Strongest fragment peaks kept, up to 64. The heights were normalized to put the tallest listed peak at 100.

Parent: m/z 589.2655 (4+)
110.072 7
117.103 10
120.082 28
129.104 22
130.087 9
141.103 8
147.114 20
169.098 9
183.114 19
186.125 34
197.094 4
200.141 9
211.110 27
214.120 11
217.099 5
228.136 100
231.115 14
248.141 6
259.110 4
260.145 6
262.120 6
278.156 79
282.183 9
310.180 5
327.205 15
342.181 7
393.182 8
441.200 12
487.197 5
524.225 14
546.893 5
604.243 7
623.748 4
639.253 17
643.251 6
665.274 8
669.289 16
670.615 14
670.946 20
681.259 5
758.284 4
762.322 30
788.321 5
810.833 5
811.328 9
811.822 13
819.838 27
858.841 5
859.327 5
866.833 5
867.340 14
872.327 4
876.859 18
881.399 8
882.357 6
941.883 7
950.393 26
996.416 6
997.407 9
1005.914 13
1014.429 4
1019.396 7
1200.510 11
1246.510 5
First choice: INVQFNN[Deamidated]GEHGFDNKDMDMK
Posterior probability: 98%
Could also be: none in contention
Mods: deamidation on N7 | Calculated monoisotopic mass: 2353.0103 Da | Explained intensity: 73% | Backbone bonds with an ion: 15 of 19 | Organism: Homo sapiens | Precursor neutral mass: 2353.033 Da | Residues whose order the peaks leave open: I1-N2, G8-E9, G11-F12, N14-K15
Labelled peaks: 110.072 imm H | 120.082 imm F | 129.104 y1-H2O | 130.087 y1-NH3 | 147.114 y1 | 186.125 int(NV-CO) | 197.094 y3++ | 200.141 a2 | 211.110 b2-NH3 | 214.120 int(NV) | 228.136 b2 | 260.145 y2-H2O | 262.120 int(FN) | 278.156 y2 | 310.180 b3-NH3 | 327.205 b3 | 342.181 int(NVQ) | 393.182 y3 | 441.200 y7++ | 524.225 y4 | 546.893 y14+++ | 639.253 y5 | 669.289 y11++ | 762.322 y13++ | 810.833 y14-H2O++ | 811.328 y14-NH3++ | 819.838 y14++ | 876.859 y15++ | 881.399 y7 | 941.883 y16-NH3++ | 950.393 y16++ | 996.416 y8 | 1005.914 y17-NH3++ | 1014.429 y17++ | 1200.510 y10

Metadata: Species of origin: Homo sapiens. Proteolytic enzyme: trypsin. The method of fragmentation was HCD.